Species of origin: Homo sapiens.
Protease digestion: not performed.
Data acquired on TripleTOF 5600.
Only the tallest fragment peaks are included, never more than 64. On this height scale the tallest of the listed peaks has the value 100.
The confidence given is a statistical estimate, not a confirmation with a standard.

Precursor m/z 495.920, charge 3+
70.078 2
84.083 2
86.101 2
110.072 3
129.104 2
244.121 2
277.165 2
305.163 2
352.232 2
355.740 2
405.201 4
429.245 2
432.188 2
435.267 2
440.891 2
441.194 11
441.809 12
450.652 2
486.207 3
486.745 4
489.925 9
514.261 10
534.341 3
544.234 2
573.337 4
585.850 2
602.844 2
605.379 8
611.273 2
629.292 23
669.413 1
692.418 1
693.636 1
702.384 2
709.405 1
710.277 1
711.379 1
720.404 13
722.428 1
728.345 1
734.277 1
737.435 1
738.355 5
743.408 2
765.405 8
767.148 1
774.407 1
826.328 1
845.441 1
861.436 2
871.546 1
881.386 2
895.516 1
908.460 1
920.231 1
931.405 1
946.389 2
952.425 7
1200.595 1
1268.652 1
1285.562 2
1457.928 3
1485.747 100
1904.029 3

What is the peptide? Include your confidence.
REIDDHDAVLRF
Posterior probability: 0.99

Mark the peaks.
mz,ion
110.07,imm H
305.16,y2-NH3
432.19,b7-H2O(2+)
435.27,y3
441.19,b7(2+)
486.75,y8(2+)
489.93,prec-H2O(3+)
514.26,b4
534.34,y4
605.38,y5
611.27,b5-H2O
629.29,b5
702.38,y6-H2O
720.40,y6
881.39,b7
952.43,b8
1200.60,y10
1485.75,prec

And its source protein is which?
Beta-galactoside alpha-2,6-sialyltransferase 1 (ST6GAL1, P15907), residues 200 to 211.